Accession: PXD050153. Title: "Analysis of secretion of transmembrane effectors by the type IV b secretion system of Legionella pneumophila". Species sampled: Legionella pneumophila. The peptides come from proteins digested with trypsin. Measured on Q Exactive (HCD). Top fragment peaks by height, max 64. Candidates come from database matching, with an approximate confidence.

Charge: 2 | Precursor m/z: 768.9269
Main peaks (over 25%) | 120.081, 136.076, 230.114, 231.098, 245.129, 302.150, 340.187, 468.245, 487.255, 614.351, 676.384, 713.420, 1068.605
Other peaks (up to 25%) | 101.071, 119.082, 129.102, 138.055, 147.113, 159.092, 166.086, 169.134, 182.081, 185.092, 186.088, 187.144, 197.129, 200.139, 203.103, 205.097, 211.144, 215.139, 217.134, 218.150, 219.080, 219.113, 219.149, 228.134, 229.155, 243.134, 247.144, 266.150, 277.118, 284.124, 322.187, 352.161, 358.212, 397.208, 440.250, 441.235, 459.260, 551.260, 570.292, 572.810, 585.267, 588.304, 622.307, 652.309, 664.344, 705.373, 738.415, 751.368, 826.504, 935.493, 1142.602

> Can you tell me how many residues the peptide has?
Residue count: 15.

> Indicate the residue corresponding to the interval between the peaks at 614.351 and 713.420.
Gap of 99.069 observed, consistent with residue mass 99.068 for valine (V).

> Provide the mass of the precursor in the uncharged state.
The calculation (m/z − 1.00728) × 2 returns 1535.839 Da.

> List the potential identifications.
ANPSVNQLVPALDAK, 99%

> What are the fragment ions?
y6 at 614.35 | y10 at 1068.61 | y7 at 713.42 | y13^2 at 676.38 | y8 at 826.50 | b2 at 186.09 | y2-18 at 200.14 | y1-18 at 129.10 | y2 at 218.15 | y1 at 147.11 | b4-18 at 352.16 | Imm-Q at 101.07

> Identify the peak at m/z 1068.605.
At m/z 1068.605: y10, corresponding to the last 10 residues (NQLVPALDAK), charge 1+.

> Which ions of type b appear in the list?
b2.

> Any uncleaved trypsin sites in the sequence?
No missed sites.